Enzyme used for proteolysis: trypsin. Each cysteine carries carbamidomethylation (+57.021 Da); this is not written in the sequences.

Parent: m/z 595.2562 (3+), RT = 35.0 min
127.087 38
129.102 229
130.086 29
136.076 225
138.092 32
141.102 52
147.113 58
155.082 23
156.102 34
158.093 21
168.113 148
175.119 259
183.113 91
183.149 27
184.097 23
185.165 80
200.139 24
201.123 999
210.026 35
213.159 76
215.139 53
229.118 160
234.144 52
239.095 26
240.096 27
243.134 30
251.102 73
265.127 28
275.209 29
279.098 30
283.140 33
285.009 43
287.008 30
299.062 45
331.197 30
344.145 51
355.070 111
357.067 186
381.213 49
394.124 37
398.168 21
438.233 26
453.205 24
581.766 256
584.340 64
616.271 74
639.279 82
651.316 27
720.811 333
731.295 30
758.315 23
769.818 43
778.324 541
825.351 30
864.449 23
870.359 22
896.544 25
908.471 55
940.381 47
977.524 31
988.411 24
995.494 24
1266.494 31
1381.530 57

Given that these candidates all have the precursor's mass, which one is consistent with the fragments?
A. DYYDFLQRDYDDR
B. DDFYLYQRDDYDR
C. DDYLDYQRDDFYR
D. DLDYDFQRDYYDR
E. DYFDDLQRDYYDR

The answer is D, DLDYDFQRDYYDR. Matches among the b and y ions: 2 for A, 2 for B, 5 for C, 10 for D and 5 for E.

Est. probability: 99%
Fragment matches: 175.12 y1, 453.21 y3, 616.27 y4, 731.30 y5, 581.77 y8++, 639.28 y9++, 720.81 y10++, 778.32 y11++, 229.12 b2, 344.15 b3, 158.09 y1-NH3, 769.82 y11-NH3++, 201.12 a2, 251.10 int(DY-CO), 279.10 int(DY), 394.12 int(DYD), 136.08 imm Y